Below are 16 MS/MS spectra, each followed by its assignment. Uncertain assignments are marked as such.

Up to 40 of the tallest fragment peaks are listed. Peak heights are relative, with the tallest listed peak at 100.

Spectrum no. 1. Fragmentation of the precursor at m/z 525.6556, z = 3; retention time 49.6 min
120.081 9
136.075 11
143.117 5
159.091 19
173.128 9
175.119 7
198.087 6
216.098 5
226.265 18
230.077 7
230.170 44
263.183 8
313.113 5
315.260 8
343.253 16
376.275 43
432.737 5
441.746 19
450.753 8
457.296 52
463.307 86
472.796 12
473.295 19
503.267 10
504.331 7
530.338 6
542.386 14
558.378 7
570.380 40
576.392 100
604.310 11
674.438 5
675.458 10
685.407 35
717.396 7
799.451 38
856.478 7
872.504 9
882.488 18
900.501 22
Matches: {"(tmt)-LNLN(deam)NTVLSK(tmt)": 0.95}
Organism: Homo sapiens; Neutral mass: 1573.945 Da; Stretches of unproven order: none
Fragment ions:
576.392  y3
463.307  y2
457.296  b2
230.170  intact tag
376.275  y1
570.380  b3
799.451  b5
685.407  b4
900.501  b6
882.488  b6-H2O
343.253  b1
542.386  a3
675.458  y4
872.504  a6
315.260  a1
230.077  internal N(deam)N
558.378  y3-H2O
198.087  internal NT-H2O
216.098  internal NT

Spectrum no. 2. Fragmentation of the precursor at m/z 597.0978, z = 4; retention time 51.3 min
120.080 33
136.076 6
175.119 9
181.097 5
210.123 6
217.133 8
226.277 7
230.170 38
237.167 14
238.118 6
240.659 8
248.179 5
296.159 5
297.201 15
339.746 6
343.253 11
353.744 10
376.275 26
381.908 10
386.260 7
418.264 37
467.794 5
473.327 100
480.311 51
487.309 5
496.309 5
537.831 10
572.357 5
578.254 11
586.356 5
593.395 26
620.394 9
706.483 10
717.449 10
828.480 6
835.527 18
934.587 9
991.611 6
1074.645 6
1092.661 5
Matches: {"(tmt)-LHIIEVGT(-h2o)PPTGNQPFPK(tmt)": 0.70, "(tmt)-LHIIEVGTPPT(-h2o)GNQPFPK(tmt)": 0.20}
Organism: Homo sapiens; Neutral mass: 2384.362 Da
Fragment ions (best match):
473.327  y2
480.311  b2
230.170  intact tag
418.264  b5^2
120.080  imm(F)
593.395  b3
376.275  y1
835.527  b5
297.201  b3^2
237.167  y2^2
343.253  b1
717.449  y4
537.831  b8^2
706.483  b4
353.744  b4^2
620.394  y3
934.587  b6
240.659  b2^2
828.480  y5-NH3
1074.645  b8
238.118  internal GT(-h2o)P
991.611  b7
496.309  b7^2
467.794  b6^2
487.309  b7-H2O^2
586.356  b9^2
181.097  internal T(-h2o)P
296.159  internal PPT

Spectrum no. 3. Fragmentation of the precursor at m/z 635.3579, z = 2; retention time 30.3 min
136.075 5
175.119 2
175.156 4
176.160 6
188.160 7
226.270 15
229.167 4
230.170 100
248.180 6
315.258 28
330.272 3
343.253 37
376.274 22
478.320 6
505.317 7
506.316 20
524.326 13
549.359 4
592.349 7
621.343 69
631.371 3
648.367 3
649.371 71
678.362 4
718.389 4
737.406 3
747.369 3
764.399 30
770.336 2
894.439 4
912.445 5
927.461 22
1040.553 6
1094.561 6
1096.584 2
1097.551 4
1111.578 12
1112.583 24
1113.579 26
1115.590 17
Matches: {"(tmt)-LYN(deam)GSEK(tmt)": 0.99}
Organism: Homo sapiens; Neutral mass: 1268.701 Da; Stretches of unproven order: none
Fragment ions:
230.170  intact tag
649.371  y4
621.343  b3
343.253  b1
764.399  y5
315.258  a1
927.461  y6
376.274  y1
506.316  b2
592.349  y3
505.317  y2
478.320  a2
136.075  imm(Y)
678.362  b4
894.439  b6
747.369  y5-NH3

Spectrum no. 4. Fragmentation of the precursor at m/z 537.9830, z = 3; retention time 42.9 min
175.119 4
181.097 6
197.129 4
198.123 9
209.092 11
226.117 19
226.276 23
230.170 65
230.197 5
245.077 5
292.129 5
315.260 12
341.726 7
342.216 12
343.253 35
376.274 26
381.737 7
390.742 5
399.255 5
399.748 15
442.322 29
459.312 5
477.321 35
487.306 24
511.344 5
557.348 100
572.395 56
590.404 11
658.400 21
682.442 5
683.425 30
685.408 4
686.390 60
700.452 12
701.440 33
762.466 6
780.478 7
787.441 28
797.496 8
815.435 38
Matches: no confident match
Neutral mass: 1610.927 Da

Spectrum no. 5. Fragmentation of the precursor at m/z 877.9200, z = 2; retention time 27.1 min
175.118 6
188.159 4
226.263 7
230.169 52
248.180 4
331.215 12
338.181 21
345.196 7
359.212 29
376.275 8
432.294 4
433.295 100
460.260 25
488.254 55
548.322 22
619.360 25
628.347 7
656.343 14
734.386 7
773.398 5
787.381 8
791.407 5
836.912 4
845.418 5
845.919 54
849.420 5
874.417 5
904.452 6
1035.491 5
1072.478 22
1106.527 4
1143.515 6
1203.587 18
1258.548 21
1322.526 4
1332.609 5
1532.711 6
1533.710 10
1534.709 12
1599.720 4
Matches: {"(tmt)-EEPAMSM(ox)DAN(deam)GK(tmt)": 0.99}
Organism: Homo sapiens; Neutral mass: 1753.825 Da; Stretches of unproven order: P3-A4
Fragment ions:
433.295  y2
488.254  b2
845.919  prec-CH4SO^2
230.169  intact tag
359.212  b1
619.360  y4
460.260  a2
1072.478  b8-CH4SO
548.322  y3
1258.548  b10-CH4SO
1203.587  y10-CH4SO
656.343  b4
331.215  a1
376.275  y1
787.381  b5
628.347  a4
734.386  y5
904.452  y7-CH4SO
1143.515  b9-CH4SO
1035.491  y8-CH4SO
874.417  b6
1106.527  y9-CH4SO

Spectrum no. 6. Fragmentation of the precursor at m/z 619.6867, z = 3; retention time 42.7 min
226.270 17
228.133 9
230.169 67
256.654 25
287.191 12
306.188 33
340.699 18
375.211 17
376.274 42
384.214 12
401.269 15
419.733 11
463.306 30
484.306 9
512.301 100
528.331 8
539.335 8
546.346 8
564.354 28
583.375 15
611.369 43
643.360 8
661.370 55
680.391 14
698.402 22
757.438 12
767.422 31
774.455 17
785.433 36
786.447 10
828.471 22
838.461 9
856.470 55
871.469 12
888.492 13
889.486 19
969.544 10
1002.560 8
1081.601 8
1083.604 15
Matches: {"(tmt)-GPQVSSALNLDT(-h2o)SK(tmt)": 0.45, "(tmt)-GPQVSSALNLD(-h2o)TSK(tmt)": 0.40}
Organism: Homo sapiens; Neutral mass: 1856.038 Da
Fragment ions (best match):
512.301  b3
230.169  intact tag
856.470  b7
661.370  y4
611.369  b4
376.274  y1
785.433  b6
767.422  b6-H2O
463.306  y2
828.471  a7
698.402  b5
774.455  y5
583.375  a4
1083.604  b9
680.391  b5-H2O
888.492  y6
757.438  a6
871.469  y6-NH3
287.191  b1
838.461  b7-H2O
484.306  a3
228.133  internal QV
528.331  y3-H2O
643.360  y4-H2O
546.346  y3

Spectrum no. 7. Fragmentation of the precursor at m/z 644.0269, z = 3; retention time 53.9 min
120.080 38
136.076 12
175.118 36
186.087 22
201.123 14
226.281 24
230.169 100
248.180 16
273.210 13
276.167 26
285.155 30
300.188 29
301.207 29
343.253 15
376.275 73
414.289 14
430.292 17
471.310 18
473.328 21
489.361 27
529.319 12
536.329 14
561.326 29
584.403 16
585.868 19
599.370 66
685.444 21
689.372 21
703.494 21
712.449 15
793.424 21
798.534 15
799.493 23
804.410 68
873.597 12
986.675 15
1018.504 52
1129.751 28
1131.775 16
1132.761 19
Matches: {"(tmt)-ISMQDVDLSLGS(-h2o)PK(tmt)": 0.90}
Organism: Homo sapiens; Neutral mass: 1929.059 Da; Stretches of unproven order: S2-M3, Q4-D5, V6-D7, G11-S12
Fragment ions:
230.169  intact tag
376.275  y1
804.410  b5
599.370  y4
1018.504  b7
300.188  y4^2
561.326  b3
799.493  y6
473.328  y2
343.253  b1
712.449  y5

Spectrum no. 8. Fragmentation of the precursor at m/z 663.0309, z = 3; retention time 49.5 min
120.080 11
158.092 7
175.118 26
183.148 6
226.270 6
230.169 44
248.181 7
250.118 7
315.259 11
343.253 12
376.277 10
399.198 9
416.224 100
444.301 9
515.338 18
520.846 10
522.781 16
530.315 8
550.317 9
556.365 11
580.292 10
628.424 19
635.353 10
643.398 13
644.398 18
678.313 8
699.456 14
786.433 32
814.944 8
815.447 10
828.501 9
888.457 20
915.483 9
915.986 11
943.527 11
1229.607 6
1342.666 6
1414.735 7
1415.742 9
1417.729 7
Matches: {"(tmt)-LTALAEDRPLFDGPSR": 0.99}
Organism: Homo sapiens; Neutral mass: 1986.071 Da; Stretches of unproven order: P9-L10, F11-D12, P14-S15
Fragment ions:
416.224  y4
230.169  intact tag
786.433  b12^2
175.118  y1
888.457  y8
628.424  b4
515.338  b3
522.781  y9^2
699.456  b5
343.253  b1
943.527  b7
120.080  imm(F)
315.259  a1
815.447  b13^2+i
580.292  y10^2
550.317  b8^2
828.501  b6
444.301  b2
399.198  y4-NH3
814.944  b13^2
678.313  y6
158.092  y1-NH3

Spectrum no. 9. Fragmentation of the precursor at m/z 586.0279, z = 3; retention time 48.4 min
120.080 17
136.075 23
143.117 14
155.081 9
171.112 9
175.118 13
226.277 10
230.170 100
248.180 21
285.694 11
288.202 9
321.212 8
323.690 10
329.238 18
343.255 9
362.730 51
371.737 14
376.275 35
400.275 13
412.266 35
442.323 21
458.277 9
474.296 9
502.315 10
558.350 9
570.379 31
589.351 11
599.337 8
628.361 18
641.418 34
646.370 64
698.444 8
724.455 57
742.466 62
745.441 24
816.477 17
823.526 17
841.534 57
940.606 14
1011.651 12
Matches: {"(tmt)-VLQATVVAVGSGS(-h2o)K(tmt)": 0.75, "(tmt)-VLQATVVAVGS(-h2o)GSK(tmt)": 0.15}
Organism: Homo sapiens; Neutral mass: 1755.062 Da
Fragment ions (best match):
230.170  intact tag
646.370  y5
742.466  b5
724.455  b5-H2O
841.534  b6
376.275  y1
641.418  b4
570.379  b3
745.441  y6
442.323  b2
628.361  y5-H2O
329.238  b1
816.477  y7
823.526  b6-H2O
143.117  internal VA-CO
940.606  b7
589.351  y4
502.315  y3
323.690  y5^2
458.277  y8^2
171.112  internal VA

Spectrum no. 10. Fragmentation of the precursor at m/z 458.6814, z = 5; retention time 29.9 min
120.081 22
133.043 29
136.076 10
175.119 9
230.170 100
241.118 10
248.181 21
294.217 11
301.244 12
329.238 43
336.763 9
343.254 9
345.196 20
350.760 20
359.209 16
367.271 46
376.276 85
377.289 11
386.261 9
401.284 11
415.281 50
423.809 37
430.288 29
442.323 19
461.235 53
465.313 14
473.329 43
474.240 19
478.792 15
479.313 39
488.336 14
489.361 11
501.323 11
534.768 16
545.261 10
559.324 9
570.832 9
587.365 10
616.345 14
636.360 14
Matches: {"(tmt)-K(tmt)LEQC(cam)NT(-h2o)ELK(tmt)K(tmt)": 0.80, "(tmt)-K(tmt)LEQC(cam)NTE(-h2o)LK(tmt)K(tmt)": 0.10}
Organism: Homo sapiens; Neutral mass: 2288.371 Da
Fragment ions (best match):
230.170  intact tag
376.276  y1
415.281  b3^2
367.271  y2^2
479.313  b4^2
423.809  y3^2
133.043  imm(C(cam))
350.760  b2^2
488.336  y4^2
616.345  b6^2
294.217  b1^2
559.324  b5^2

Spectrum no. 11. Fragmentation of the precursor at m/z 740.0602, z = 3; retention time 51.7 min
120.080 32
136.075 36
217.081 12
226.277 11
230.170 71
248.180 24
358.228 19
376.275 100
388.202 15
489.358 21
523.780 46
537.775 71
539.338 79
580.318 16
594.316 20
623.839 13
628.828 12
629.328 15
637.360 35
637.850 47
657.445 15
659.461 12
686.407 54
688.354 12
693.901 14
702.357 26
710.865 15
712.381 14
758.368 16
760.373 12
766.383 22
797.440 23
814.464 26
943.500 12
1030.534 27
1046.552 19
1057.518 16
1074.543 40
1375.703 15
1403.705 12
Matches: {"(tmt)-MREELGELSEQFYK(tmt) picked at isotope +1": 0.99}
Organism: Homo sapiens; Neutral mass: 2217.159 Da (M+1 peak); Stretches of unproven order: M1-E4, L5-E7
Fragment ions:
376.275  y1
539.338  y2
537.775  b7^2
230.170  intact tag
686.407  y3
1074.543  b7
136.075  imm(Y)
120.080  imm(F)
1030.534  y6
814.464  y4
702.357  b10^2
797.440  y4-NH3
766.383  b11^2
594.316  b8^2
1046.552  a7
1057.518  b7-NH3
758.368  b4-NH3
388.202  b4^2
629.328  b3-NH3
1375.703  a10
217.081  internal SE
943.500  y5
628.828  b9-H2O^2
1403.705  b10

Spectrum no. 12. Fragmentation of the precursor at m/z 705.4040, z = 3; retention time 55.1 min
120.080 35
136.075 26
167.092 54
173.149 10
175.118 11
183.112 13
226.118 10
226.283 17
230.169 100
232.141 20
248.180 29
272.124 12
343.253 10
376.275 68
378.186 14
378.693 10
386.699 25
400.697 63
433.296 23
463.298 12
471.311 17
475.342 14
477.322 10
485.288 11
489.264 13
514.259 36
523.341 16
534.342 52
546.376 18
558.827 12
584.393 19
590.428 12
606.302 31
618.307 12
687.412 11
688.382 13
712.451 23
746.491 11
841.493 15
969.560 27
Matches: {"(tmt)-DFNH(cam)INVELSLLGK(tmt)": 0.90}
Organism: Homo sapiens; Neutral mass: 2113.190 Da; Stretches of unproven order: D1-N3, I5-N6, V7-L9, S10-L11
Fragment ions:
230.169  intact tag
376.275  y1
400.697  b4^2
514.259  b6^2
120.080  imm(F)
606.302  b3
433.296  y2
546.376  y3
746.491  y5

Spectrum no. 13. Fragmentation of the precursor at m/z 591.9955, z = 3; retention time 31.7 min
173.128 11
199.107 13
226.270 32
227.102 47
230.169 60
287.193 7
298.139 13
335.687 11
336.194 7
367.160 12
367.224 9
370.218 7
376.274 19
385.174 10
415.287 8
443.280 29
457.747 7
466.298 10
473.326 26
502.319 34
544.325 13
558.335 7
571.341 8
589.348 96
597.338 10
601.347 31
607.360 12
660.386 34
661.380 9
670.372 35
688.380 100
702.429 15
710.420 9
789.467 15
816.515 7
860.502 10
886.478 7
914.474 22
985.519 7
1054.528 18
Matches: {"(tmt)-GGVTGSPEASISGS(-h2o)K(tmt)": 0.85, "(tmt)-GGVTGSPEASIS(-h2o)GSK(tmt)": 0.05}
Organism: Homo sapiens; Neutral mass: 1772.965 Da; Stretches of unproven order: G2-V3, P7-E8, G13-S14
Fragment ions (best match):
688.380  b6
589.348  y4
230.169  intact tag
227.102  internal PE
670.372  b6-H2O
502.319  y3
660.386  a6
601.347  b5
443.280  b3
914.474  b8
376.274  y1
1054.528  b10-H2O
789.467  y6
702.429  y5
199.107  internal PE-CO
544.325  b4
298.139  internal PEA
860.502  y7
415.287  a3
571.341  y4-H2O
886.478  a8
287.193  b1
985.519  b9

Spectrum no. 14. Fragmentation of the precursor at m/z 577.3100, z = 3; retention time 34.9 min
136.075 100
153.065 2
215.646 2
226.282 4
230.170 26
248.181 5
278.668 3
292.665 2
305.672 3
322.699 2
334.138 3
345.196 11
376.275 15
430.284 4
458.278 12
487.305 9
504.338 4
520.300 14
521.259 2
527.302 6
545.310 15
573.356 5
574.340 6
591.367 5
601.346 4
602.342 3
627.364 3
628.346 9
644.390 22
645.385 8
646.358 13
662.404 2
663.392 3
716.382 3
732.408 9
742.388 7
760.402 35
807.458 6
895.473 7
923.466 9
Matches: unassigned
Neutral mass: 1728.908 Da

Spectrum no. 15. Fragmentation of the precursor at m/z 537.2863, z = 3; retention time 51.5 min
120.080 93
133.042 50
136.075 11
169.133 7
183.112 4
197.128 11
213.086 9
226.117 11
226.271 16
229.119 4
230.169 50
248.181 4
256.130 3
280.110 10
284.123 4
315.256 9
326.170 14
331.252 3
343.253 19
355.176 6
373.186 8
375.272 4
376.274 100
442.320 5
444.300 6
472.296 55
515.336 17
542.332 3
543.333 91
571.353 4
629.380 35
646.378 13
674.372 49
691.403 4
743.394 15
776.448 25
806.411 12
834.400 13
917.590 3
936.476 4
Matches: {"(tmt)-LEAMC(cam)FD(-h2o)GVK(tmt)": 0.90}
Organism: Homo sapiens; Neutral mass: 1608.837 Da; Stretches of unproven order: D7-V9
Fragment ions:
376.274  y1
120.080  imm(F)
543.333  b3
472.296  b2
230.169  intact tag
133.042  imm(C(cam))
674.372  b4
629.380  y4
776.448  y5
343.253  b1
515.336  a3
834.400  b5
646.378  a4
806.411  a5
315.256  a1
444.300  a2
936.476  y6

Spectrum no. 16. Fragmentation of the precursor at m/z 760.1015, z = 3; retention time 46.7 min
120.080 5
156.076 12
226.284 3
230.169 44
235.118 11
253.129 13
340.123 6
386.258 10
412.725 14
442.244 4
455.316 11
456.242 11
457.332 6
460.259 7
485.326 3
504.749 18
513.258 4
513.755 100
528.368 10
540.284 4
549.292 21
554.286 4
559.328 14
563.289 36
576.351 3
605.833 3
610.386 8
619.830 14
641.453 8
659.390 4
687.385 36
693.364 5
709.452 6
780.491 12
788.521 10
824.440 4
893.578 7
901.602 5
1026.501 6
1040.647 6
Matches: {"(tmt)-ETVQHSDVLFLAVK(tmt)PH": 0.99}
Organism: Homo sapiens; Neutral mass: 2277.283 Da; Stretches of unproven order: E1-T2
Fragment ions:
513.755  b7^2
230.169  intact tag
687.385  b4
563.289  b8^2
504.749  b7-H2O^2
619.830  b9^2
412.725  b5^2
559.328  b3
253.129  y2
780.491  y5
156.076  y1
455.316  internal K(tmt)P
235.118  y2-H2O
456.242  b6^2
528.368  internal AVK(tmt)
641.453  internal LAVK(tmt)
610.386  y3
893.578  y6
460.259  b2
457.332  internal VK(tmt)
709.452  y4
1040.647  y7
1026.501  b7
340.123  internal HSD
693.364  b10^2
120.080  imm(F)
659.390  a4
442.244  b2-H2O
554.286  b8-H2O^2
824.440  b5

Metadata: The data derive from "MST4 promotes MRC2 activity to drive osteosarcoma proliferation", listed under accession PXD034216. Material from Homo sapiens was analysed. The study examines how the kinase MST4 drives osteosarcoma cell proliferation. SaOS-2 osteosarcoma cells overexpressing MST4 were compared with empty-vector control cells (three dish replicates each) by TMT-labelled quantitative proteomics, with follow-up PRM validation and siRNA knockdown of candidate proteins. Sample conditions: strain: SaOS-2; material: osteosarcoma cells; tmt mix: MST4 overexpression and empty vector control, three replicates each. Proteins were proteolysed with trypsin. Recorded with HCD fragmentation (instrument: Orbitrap Fusion).